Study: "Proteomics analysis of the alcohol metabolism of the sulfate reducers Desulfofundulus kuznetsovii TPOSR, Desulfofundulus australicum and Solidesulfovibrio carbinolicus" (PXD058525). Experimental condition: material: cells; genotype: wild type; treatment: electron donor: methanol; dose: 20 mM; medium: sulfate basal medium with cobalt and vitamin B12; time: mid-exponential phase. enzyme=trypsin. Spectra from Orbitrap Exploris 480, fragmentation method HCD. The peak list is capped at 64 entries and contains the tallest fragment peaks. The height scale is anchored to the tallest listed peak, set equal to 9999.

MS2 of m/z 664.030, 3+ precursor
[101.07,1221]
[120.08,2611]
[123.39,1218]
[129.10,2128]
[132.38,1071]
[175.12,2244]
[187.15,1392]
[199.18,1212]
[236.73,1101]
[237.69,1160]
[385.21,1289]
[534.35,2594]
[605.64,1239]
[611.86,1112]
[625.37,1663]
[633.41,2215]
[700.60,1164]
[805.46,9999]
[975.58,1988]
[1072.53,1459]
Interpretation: VPVETVFDQGIGDVFVIR 90%
Mods: none
Elemental formula: C92H144N22O27
Calculated monoisotopic mass: 1989.0571 Da
Intensity explained: 68%
Backbone bonds with an ion: 7 of 17
Residues the ladder does not order: V1-V6, F7-Q9, G12-D13, F15-I17
Ions assigned: y7 (805.46), immonium F (120.08), y4 (534.35), y1 (175.12), y5 (633.41), y9 (975.58), b6 (625.37), b10 (1072.53), int IGDV (385.21), immonium Q (101.07)